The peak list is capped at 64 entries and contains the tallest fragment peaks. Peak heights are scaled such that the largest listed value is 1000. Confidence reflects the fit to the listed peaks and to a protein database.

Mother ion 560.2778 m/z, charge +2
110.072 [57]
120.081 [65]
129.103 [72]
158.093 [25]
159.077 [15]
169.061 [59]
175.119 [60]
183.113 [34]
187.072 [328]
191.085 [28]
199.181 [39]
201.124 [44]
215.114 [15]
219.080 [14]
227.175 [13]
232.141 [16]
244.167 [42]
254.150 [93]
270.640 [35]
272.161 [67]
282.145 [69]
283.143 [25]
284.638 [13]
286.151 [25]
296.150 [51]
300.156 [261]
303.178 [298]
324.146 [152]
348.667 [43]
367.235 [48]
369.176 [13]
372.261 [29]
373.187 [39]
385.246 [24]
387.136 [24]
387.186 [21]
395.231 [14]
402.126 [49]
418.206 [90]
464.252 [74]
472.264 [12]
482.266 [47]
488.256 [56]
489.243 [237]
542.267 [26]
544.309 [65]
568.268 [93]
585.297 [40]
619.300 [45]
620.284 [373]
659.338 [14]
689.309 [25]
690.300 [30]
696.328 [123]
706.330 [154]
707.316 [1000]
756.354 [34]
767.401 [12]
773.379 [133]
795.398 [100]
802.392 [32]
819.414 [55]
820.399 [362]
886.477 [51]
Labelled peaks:
ion	m/z
y1-NH3	158.093
a2	159.077
b2-H2O	169.061
y1	175.119
int. LS-H2O	183.113
b2	187.072
int. SM-CO	191.085
int. LL-CO	199.181
int. LS	201.124
y2-NH3	215.114
int. SM	219.080
int. LL	227.175
y2	232.141
a3	272.161
b3-H2O	282.145
y3-NH3	286.151
b3	300.156
y3	303.178
b4-H2O	395.231
y4	418.206
b5-H2O	482.266
y5	489.243
y6	620.284
y7-H2O	689.309
y7	707.316
y8-H2O	802.392
y8	820.399
Plausible peptides:
#1 EGLLSMAN[+0.9840]AGR | very high, 99%
Molecular formula: C45H78N14O17S
Precursor error: +1.8 ppm
Organism: Homo sapiens
Measured neutral mass: 1118.541 Da

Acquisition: The sample derives from Homo sapiens. Digested with trypsin. Precursor fragmentation: HCD.